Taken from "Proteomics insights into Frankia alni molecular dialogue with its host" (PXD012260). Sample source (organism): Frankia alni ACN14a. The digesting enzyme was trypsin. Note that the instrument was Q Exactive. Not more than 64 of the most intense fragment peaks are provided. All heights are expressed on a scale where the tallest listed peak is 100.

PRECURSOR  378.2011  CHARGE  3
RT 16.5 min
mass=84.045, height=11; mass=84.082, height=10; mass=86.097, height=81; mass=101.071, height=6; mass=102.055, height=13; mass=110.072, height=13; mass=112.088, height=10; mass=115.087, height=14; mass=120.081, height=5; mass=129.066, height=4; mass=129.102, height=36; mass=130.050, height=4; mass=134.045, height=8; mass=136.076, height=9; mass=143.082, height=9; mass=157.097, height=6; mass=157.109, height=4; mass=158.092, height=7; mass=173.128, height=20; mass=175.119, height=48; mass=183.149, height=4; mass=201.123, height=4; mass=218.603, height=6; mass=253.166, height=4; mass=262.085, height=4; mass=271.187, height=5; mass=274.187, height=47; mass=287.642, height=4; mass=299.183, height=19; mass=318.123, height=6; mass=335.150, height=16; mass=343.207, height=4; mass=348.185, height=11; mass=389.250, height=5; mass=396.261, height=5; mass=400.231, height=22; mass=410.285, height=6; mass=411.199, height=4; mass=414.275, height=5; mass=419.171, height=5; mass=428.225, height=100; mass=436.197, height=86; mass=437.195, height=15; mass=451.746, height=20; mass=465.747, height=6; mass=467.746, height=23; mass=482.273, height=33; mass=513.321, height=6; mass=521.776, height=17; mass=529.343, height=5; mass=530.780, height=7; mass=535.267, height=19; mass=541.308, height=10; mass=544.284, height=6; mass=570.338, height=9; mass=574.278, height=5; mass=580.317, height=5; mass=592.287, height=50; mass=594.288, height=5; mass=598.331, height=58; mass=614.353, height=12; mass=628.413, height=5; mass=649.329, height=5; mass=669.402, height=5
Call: RAAELGVTC(cam)R (99%)
Modifications: carbamidomethylation on C9; Molecular formula: C45H81N17O15S; Monoisotopic mass: 1131.5819 Da; Mass error: -0.4 ppm; Explained intensity: 68%; Species: Frankia alni
Peak labels:
84.045,immonium E-H2O
86.097,immonium L/I
102.055,immonium E
112.088,immonium R-NH3
115.087,internal-AA-CO
129.102,internal-GV-CO
143.082,internal-AA
157.097,internal-GV
157.109,y1-H2O
158.092,y1-NH3
173.128,internal-VT-CO
175.119,y1
201.123,internal-VT
218.603,y3++
262.085,internal-TC(cam)
271.187,a3
287.642,y5-H2O++
299.183,b3
318.123,y2-NH3
335.150,y2
400.231,a4
411.199,b4-NH3
419.171,y3-NH3
428.225,b4
436.197,y3
535.267,y4
541.308,b5
570.338,a6
574.278,y5-H2O
580.317,b6-H2O
592.287,y5
598.331,b6